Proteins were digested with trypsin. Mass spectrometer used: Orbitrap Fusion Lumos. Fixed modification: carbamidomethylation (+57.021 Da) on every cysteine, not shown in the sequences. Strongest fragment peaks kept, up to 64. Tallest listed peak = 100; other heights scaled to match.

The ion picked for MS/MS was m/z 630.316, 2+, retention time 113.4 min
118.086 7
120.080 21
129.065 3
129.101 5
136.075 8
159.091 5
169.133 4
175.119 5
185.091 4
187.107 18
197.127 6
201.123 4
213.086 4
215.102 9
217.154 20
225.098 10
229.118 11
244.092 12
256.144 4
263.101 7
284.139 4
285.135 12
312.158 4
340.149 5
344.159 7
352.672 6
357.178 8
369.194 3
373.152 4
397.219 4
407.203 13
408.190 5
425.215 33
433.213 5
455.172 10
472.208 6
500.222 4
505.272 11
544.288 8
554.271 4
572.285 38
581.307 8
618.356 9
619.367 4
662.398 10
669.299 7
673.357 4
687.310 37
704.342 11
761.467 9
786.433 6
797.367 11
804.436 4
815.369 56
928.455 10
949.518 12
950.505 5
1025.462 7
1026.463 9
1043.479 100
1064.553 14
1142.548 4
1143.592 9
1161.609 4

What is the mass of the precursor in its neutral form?
1258.617 Da, calculated as (m/z − 1.00728) × 2.

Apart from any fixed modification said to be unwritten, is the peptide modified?
No reportable modification.

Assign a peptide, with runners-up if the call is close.
#1 HSSIFDQLDVV - 99%

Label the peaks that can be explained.
y1 118.086, y2 217.154, b2 225.098, b4 425.215, b5 572.285, b6 687.310, b6 2+ 344.159, b7 815.369, b7 2+ 408.190, b8 928.455, b9 1043.479, b10 1142.548, b4-H2O 407.203, b5-H2O 554.271, b6-H2O 669.299, b9-H2O 1025.462, a3 284.139, a4 397.219, a5 544.288, internal DV-CO 187.107, internal SI 201.123, internal DV 215.102, internal LD 229.118, internal DQ 244.092, internal FD 263.101, internal DQL 357.178, internal DQLD 472.208, immonium F 120.080, b9-H2O iso1 1026.463